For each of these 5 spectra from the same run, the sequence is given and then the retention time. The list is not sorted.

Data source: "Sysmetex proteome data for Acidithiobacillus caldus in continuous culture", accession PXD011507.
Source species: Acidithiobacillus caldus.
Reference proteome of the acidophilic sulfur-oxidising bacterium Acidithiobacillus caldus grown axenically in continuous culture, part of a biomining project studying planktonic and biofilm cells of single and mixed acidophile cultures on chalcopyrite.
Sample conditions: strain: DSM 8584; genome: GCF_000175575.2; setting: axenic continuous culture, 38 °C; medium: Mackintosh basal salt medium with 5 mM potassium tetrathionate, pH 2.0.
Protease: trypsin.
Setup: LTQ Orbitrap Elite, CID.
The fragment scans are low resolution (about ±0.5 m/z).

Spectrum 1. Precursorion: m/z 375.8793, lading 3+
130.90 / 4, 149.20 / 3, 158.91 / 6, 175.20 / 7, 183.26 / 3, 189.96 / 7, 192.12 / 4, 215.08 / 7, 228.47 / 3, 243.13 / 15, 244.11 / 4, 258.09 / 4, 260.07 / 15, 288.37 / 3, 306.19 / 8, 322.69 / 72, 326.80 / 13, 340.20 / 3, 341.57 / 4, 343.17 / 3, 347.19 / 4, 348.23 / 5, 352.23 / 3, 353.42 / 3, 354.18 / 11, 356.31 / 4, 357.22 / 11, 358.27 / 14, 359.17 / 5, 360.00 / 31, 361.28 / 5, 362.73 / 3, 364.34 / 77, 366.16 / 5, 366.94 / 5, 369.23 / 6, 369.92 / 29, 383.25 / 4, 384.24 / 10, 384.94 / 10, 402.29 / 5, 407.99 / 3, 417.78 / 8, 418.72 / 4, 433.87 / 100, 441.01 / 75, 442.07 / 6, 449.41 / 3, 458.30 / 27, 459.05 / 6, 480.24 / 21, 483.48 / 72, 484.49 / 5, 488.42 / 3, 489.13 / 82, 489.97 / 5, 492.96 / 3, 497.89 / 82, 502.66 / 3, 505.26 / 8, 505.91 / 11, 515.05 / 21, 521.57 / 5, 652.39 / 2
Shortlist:
#1 MQTLHLNIR	99%
Peak assignments: {"175.20": "y1+", "243.13": "b2-NH3+", "260.07": "b2+", "326.80": "y5++", "354.18": "b6-NH3++ or b6-H2O++", "369.92": "precursor-H2O+++", "384.24": "y3-H2O+", "402.29": "y3+", "433.87": "y7++", "497.89": "y8++", "652.39": "y5+"}
tR = 42.6 min

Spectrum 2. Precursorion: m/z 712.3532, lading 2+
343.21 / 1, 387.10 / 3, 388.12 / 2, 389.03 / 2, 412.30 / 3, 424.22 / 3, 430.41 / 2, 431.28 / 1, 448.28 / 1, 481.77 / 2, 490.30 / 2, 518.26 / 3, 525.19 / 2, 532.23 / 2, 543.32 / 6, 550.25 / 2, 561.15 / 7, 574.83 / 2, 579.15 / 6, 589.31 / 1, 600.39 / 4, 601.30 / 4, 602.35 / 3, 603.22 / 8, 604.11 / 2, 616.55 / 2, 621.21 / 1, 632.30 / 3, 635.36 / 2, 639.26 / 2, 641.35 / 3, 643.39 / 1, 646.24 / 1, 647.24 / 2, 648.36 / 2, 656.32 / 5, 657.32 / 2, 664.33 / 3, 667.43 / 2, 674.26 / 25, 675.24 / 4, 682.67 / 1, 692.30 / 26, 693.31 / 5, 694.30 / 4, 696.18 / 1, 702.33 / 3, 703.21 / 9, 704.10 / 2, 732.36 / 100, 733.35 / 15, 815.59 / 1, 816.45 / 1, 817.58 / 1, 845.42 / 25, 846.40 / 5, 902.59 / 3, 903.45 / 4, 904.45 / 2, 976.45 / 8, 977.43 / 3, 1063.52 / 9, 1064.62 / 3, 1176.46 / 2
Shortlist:
#1 AASMSMIPTSTGAAK	99%
Peak assignments: {"561.15": "b6-H2O+", "579.15": "b6+", "641.35": "y13++", "664.33": "a7+", "674.26": "b7-H2O+", "675.24": "b7-H2O+ iso1", "692.30": "b7+", "693.31": "b7+ iso1", "703.21": "precursor-H2O++", "732.36": "y8+", "733.35": "y8+ iso1", "845.42": "y9+", "846.40": "y9+ iso1", "976.45": "y10+", "977.43": "b10+", "1063.52": "y11+", "1064.62": "y11+ iso1", "1176.46": "y12-H2O+"}
tR = 40.4 min

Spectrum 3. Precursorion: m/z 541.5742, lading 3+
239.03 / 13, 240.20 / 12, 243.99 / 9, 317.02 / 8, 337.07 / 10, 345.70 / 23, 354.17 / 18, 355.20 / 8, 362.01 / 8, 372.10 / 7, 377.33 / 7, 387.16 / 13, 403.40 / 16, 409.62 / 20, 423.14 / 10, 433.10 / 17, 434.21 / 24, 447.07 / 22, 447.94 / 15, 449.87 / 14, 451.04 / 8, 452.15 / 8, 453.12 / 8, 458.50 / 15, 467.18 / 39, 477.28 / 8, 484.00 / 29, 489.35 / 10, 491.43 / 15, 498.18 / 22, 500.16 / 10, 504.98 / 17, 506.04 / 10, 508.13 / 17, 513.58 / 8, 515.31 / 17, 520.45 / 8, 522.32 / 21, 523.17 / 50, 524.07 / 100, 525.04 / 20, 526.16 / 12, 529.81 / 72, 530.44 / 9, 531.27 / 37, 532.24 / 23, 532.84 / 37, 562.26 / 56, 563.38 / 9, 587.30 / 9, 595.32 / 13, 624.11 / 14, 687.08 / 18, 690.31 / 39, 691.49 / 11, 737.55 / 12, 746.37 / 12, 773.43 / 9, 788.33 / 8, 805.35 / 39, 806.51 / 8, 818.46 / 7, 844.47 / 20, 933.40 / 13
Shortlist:
#1 MTEAEQQDQQGTEK	99%
Peak assignments: {"345.70": "y6++ or b6++", "362.01": "b3+", "377.33": "y3+", "403.40": "y7++", "409.62": "b7++", "433.10": "b4+", "434.21": "y4+", "467.18": "y8++ or b8++", "522.32": "b9-H2O++ or y9-H2O++", "531.27": "y9++ or b9++", "562.26": "y5+", "563.38": "y5+ iso1", "595.32": "b10++", "690.31": "y6+", "691.49": "y6+ iso1", "746.37": "y13++", "805.35": "y7+", "806.51": "y7+ iso1", "818.46": "b7+", "933.40": "y8+ or b8+"}
tR = 16.5 min

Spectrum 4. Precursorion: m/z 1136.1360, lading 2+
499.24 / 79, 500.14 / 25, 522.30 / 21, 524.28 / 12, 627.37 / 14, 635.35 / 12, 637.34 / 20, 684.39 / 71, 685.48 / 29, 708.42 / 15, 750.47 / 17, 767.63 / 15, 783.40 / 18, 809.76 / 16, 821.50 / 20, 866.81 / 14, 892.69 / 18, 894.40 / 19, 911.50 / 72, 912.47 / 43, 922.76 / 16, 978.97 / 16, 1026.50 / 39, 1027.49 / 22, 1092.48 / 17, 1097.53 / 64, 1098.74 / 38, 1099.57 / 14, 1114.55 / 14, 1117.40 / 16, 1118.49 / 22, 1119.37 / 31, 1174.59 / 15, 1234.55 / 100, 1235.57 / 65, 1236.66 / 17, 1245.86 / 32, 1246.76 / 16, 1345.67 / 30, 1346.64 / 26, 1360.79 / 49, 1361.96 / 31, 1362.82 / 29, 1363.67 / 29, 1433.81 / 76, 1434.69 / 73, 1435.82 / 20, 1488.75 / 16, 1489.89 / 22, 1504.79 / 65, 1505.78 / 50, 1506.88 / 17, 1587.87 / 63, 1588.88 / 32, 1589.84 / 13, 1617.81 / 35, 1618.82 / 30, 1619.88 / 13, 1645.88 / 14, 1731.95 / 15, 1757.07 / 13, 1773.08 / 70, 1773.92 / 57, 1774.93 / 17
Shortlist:
#1 NSILLLLAAQHADQVGQPQVR	99%
Peak assignments: {"499.24": "y4+", "500.14": "y4+ iso1", "524.28": "b5-NH3+", "627.37": "y5+", "637.34": "b6-NH3+", "684.39": "y6+", "685.48": "y6+ iso1", "708.42": "y13-H2O++", "750.47": "b7-NH3+", "767.63": "b7+", "783.40": "y7+", "809.76": "y15++", "821.50": "b8-NH3+", "892.69": "b9-NH3+", "894.40": "y8-NH3+", "911.50": "y8+", "912.47": "y8+ iso1", "922.76": "y17++", "978.97": "y18++", "1026.50": "y9+", "1027.49": "y9+ iso1", "1097.53": "y10+", "1174.59": "b11+", "1234.55": "y11+", "1235.57": "y11+ iso1", "1245.86": "b12+", "1246.76": "b12+ iso1", "1360.79": "b13+", "1361.96": "b13+ iso1", "1433.81": "y13+", "1434.69": "y13+ iso1", "1488.75": "b14+", "1504.79": "y14+", "1505.78": "y14+ iso1", "1587.87": "b15+", "1588.88": "b15+ iso1", "1617.81": "y15+", "1618.82": "y15+ iso1", "1773.08": "b17+", "1773.92": "b17+ iso1"}
tR = 63.0 min

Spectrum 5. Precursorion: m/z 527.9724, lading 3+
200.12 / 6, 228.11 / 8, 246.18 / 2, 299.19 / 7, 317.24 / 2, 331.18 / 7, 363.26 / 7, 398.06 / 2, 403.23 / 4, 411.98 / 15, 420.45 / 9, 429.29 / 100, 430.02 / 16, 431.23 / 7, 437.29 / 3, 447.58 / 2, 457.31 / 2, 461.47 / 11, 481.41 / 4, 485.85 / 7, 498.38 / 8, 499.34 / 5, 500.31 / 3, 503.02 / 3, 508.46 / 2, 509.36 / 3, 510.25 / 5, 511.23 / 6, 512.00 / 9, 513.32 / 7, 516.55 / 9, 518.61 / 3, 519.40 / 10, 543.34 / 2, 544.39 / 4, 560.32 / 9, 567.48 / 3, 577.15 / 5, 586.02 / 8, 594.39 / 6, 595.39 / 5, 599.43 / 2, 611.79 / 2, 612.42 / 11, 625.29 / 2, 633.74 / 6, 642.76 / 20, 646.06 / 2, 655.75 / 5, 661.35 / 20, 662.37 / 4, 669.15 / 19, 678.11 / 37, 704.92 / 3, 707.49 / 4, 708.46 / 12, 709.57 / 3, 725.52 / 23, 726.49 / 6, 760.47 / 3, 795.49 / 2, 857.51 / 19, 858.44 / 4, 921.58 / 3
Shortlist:
#1 NLALSLLPVTENAAR	99%
Peak assignments: {"200.12": "a2+", "228.11": "b2+", "246.18": "y2+", "317.24": "y3+", "363.26": "b7++", "411.98": "b8++", "420.45": "y8-H2O++", "429.29": "y8++", "461.47": "b9++", "485.85": "y9++", "512.00": "b10++", "560.32": "y5+", "586.02": "y11++", "594.39": "b6-H2O+", "612.42": "b6+", "642.76": "y12++", "661.35": "y6+", "662.37": "y6+ iso1", "669.15": "b13++ or y13-H2O++", "678.11": "y13++", "707.49": "b7-H2O+", "708.46": "b7-NH3+", "709.57": "b7-NH3+ iso1", "725.52": "b7+", "726.49": "b7+ iso1", "760.47": "y7+", "857.51": "y8+", "858.44": "y8+ iso1", "921.58": "b9+"}
tR = 63.7 min